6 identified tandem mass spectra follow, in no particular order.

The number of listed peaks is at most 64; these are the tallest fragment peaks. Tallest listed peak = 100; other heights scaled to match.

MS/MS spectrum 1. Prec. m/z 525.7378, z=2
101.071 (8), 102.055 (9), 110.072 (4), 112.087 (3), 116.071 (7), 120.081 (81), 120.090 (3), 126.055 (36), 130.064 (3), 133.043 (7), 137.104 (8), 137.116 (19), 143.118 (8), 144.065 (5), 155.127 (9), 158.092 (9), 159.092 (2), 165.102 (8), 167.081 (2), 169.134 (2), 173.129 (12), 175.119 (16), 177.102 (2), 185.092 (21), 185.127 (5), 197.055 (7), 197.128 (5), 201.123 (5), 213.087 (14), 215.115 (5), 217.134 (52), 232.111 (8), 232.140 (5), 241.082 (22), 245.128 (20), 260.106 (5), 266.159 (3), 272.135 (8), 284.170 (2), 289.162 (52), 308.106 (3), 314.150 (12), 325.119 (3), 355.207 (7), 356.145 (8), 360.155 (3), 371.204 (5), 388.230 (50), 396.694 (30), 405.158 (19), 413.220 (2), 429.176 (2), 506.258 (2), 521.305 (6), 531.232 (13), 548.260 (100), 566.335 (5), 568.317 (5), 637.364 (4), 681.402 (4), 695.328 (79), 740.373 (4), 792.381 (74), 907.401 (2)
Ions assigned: 112.087 imm R-NH3, 116.071 a1, 120.081 imm F, 133.043 imm C(cam), 144.065 b1, 158.092 y1-NH3, 175.119 y1, 185.092 internal DP-CO, 213.087 internal DP, 215.115 y2-NH3, 217.134 internal PF-CO, 232.111 internal C(cam)V-CO, 232.140 y2, 241.082 b2-H2O, 245.128 internal PF, 260.106 internal C(cam)V, 272.135 y3-NH3, 289.162 y3, 308.106 internal FC(cam), 356.145 b3, 360.155 internal DPF, 371.204 y4-NH3, 388.230 y4, 396.694 y7++, 405.158 internal PFC(cam), 531.232 y5-NH3, 548.260 y5, 695.328 y6, 792.381 y7, 907.401 y8
Call: (ac)-TDPFC(cam)VGGR [firm, 99%]
Elemental formula: C44H67N13O15S | Theoretical neutral mass: 1049.4600 Da | Protein's organism: Homo sapiens | Measured neutral mass: 1049.461 Da

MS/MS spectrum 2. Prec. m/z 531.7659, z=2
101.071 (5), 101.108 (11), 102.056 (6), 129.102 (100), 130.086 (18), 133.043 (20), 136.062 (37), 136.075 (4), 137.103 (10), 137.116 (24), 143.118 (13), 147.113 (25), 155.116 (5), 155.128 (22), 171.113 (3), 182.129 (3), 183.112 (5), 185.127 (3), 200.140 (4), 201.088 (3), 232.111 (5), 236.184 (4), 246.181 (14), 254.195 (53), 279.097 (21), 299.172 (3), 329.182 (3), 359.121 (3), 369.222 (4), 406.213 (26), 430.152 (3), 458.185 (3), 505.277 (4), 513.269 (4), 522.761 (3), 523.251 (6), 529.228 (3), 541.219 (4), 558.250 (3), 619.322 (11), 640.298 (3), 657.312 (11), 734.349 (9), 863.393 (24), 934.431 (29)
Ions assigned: 101.108 a1, 102.056 imm E, 129.102 y1-H2O, 130.086 y1-NH3, 133.043 imm C(cam), 147.113 y1, 182.129 b2-H2O, 183.112 b2-NH3, 200.140 b2, 246.181 y2, 329.182 b3, 359.121 internal EDN, 406.213 y3, 458.185 internal EDNV, 505.277 y4, 522.761 prec-H2O++, 523.251 prec-NH3++, 541.219 b5-NH3, 558.250 b5, 619.322 y5, 640.298 b6-NH3, 734.349 y6, 863.393 y7, 934.431 y8
Call: KAEDNVC(cam)VK [firm, 99%]
Elemental formula: C43H75N13O16S | Theoretical neutral mass: 1061.5175 Da | Protein's organism: Homo sapiens | Measured neutral mass: 1061.517 Da

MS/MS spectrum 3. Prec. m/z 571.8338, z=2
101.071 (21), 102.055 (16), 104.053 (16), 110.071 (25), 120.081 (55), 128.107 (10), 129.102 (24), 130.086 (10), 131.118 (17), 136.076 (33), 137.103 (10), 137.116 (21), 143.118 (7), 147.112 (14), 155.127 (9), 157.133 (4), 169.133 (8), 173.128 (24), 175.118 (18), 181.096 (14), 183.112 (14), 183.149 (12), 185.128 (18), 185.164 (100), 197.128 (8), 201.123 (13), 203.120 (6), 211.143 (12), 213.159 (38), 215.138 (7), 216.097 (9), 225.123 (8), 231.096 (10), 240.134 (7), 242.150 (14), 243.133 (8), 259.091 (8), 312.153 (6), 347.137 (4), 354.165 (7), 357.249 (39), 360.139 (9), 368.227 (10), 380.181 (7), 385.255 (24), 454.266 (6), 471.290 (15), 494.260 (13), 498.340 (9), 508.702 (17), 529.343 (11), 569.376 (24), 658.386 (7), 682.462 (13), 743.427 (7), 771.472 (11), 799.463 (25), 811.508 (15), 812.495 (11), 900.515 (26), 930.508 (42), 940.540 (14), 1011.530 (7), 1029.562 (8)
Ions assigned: 101.071 imm Q, 104.053 imm M, 129.102 y1-H2O, 130.086 y1-NH3, 147.112 y1, 185.164 a2, 213.159 b2, 347.137 internal MSQ, 357.249 y3, 454.266 y4-NH3, 471.290 y4, 799.463 y7, 930.508 y8, 1029.562 y9
Call: IVMSQLNPLK [firm, 99%]
Elemental formula: C51H91N13O14S | Theoretical neutral mass: 1141.6529 Da | Measured neutral mass: 1141.653 Da

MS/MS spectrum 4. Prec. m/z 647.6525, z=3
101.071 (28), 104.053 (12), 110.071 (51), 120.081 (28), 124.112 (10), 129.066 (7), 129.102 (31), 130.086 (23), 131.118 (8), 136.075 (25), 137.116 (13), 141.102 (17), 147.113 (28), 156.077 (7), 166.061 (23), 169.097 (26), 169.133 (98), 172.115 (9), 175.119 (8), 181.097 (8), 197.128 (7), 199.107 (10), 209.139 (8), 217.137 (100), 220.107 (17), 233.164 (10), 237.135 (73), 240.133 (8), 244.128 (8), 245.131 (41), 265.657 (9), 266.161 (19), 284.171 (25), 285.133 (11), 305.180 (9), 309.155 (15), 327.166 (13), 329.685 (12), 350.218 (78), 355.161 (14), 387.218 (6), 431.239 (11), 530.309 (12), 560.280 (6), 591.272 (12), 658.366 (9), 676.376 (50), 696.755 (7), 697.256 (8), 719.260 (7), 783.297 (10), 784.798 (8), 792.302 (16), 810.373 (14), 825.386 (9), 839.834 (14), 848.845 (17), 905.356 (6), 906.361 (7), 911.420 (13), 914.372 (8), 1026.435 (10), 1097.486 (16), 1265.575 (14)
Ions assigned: 101.071 imm Q, 110.071 imm H, 120.081 imm F, 129.102 y1-H2O, 130.086 y1-NH3, 136.075 imm Y, 141.102 internal PA-CO, 147.113 y1, 169.097 internal PA, 181.097 internal PT-H2O, 199.107 internal PT, 209.139 a2, 237.135 b2, 240.133 internal PAA, 265.657 b5-H2O++, 266.161 y2-H2O, 284.171 y2, 285.133 internal FH, 309.155 internal PTQ-H2O, 327.166 internal PTQ, 329.685 b6-H2O++, 350.218 b3, 355.161 internal PAAD, 387.218 b7++, 431.239 y3, 530.309 b5-H2O, 560.280 y4, 658.366 b6-H2O, 676.376 b6, 810.373 y6, 911.420 y7, 1097.486 y9, 1265.575 y11
Call: VHLPTQPAADTYSEFHK [firm, 99%]
Elemental formula: C88H129N23O27 | Theoretical neutral mass: 1939.9428 Da | Protein's organism: Homo sapiens | Measured neutral mass: 1939.936 Da

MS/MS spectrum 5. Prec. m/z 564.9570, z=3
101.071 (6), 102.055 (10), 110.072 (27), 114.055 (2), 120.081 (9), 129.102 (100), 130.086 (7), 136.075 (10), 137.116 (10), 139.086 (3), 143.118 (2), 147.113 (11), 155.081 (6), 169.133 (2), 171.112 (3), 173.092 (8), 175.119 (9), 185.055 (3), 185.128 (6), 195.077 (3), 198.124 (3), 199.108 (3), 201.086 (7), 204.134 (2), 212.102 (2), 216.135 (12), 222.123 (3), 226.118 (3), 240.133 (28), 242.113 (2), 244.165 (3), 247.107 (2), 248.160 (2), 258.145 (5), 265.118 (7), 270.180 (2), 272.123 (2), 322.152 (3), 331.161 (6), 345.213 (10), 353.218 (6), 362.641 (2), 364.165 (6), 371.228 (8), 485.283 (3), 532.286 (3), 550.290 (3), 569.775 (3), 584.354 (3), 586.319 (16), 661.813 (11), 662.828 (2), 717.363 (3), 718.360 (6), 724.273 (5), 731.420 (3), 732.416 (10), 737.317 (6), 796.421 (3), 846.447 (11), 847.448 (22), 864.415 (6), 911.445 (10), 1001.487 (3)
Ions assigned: 102.055 a1, 110.072 imm H, 120.081 imm F, 129.102 y1-H2O, 130.086 y1-NH3, 147.113 y1, 240.133 b2-H2O, 242.113 internal PGS, 248.160 y2, 258.145 b2, 322.152 internal PSH, 345.213 y3, 353.218 b3-H2O, 371.228 b3, 569.775 y10++, 586.319 y6, 661.813 y12++, 717.363 y7, 718.360 y13++, 737.317 internal PSHHFM, 1001.487 y9
Call: EKIPSHHFMPGSPTK [firm, 99%]
Elemental formula: C76H117N21O21S | Theoretical neutral mass: 1691.8454 Da | Protein's organism: Homo sapiens | Measured neutral mass: 1691.849 Da

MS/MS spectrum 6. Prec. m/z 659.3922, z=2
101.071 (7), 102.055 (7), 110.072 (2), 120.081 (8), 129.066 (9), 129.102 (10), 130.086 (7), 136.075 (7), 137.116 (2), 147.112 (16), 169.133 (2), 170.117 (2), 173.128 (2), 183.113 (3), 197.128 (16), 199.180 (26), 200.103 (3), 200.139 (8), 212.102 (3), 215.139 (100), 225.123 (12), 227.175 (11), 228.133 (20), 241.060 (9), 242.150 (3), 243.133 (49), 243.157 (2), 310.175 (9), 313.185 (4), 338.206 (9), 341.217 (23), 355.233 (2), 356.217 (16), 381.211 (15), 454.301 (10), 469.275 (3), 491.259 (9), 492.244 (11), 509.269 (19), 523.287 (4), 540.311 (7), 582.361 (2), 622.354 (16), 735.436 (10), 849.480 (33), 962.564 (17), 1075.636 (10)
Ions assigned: 101.071 imm Q, 102.055 a1, 129.102 y1-H2O, 130.086 y1-NH3, 136.075 imm Y, 147.112 y1, 199.180 internal IL-CO, 200.103 internal QA, 200.139 internal IN-CO, 215.139 a2, 225.123 b2-H2O, 227.175 internal IL, 228.133 internal IN, 242.150 internal IQ, 243.133 b2, 310.175 y2, 313.185 internal IQA, 338.206 b3-H2O, 341.217 internal LIN, 355.233 internal LIQ, 356.217 b3, 381.211 y3, 454.301 internal ILIN, 469.275 internal NLIQ, 491.259 y4-H2O, 492.244 y4-NH3, 509.269 y4, 622.354 y5, 735.436 y6, 849.480 y7, 962.564 y8
Call: EILINLIQAYK [firm, 99%]
Elemental formula: C62H104N14O17 | Theoretical neutral mass: 1316.7704 Da | Protein's organism: Homo sapiens | Measured neutral mass: 1316.770 Da

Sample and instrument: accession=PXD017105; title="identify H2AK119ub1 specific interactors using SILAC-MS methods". In terms of species, the sample is from Homo sapiens. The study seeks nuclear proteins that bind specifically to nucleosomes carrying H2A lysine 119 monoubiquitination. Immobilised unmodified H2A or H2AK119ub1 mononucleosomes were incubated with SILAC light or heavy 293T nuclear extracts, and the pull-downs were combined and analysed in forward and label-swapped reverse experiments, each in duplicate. The sample: strain: HEK293T; material: nuclear extract pull-down; extract: mononucleosome pull-down, in-gel digest; bait: H2AK119ub1 mononucleosome and unmodified H2A mononucleosome mixed. Digest: trypsin. Instrument = Q Exactive; fragmentation = HCD.